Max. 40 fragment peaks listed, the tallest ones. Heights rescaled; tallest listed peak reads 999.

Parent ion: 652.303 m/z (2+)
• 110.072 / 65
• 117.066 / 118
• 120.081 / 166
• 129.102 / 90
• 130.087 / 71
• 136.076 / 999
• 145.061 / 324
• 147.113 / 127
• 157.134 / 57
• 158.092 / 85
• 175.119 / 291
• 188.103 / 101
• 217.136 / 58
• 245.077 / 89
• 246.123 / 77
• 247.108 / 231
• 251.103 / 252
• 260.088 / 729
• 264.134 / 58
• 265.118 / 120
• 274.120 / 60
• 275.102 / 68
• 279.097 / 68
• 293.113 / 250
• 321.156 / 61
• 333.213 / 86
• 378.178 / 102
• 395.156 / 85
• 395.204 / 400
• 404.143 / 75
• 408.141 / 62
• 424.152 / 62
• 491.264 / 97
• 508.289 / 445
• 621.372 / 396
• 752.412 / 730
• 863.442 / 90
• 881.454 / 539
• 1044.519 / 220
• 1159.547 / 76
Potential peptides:
* SGDYEMILGYR - confident, 99%
PTMs: none | Molecular formula: C57H86N14O19S | Calculated monoisotopic mass: 1302.5914 Da | Matched intensity: 81% | Bonds covered: 8 of 10 | Observed mass: 1302.591 Da | Cleavage: one end was not made by the enzyme | Order not fixed by the main ion series: S1-G2, G9-Y10
Peak labels: 117.066 -> a2 | 136.076 -> imm(Y) | 145.061 -> b2 | 158.092 -> y1-NH3 | 175.119 -> y1 | 251.103 -> internal DY-CO | 260.088 -> b3 | 265.118 -> internal YE-CO | 275.102 -> internal YE-H2O | 279.097 -> internal DY | 293.113 -> internal YE | 321.156 -> y2-NH3 | 378.178 -> y3-NH3 | 395.204 -> y3 | 408.141 -> internal DYE | 424.152 -> internal YEM | 491.264 -> y4-NH3 | 508.289 -> y4 | 621.372 -> y5 | 752.412 -> y6 | 863.442 -> y7-H2O | 881.454 -> y7 | 1044.519 -> y8 | 1159.547 -> y9

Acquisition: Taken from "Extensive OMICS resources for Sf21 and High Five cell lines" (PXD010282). Species listed for the study: Spodoptera frugiperda and Trichoplusia ni. Experimental condition: strain: Sf21; material: cells; extract: tryptic peptides, high pH reversed-phase prefractionated; method: MaxQuant Andromeda peak list, HCD FTMS. The digestion used trypsin. Fragments with a clear isotope pattern were recalculated as singly charged ions.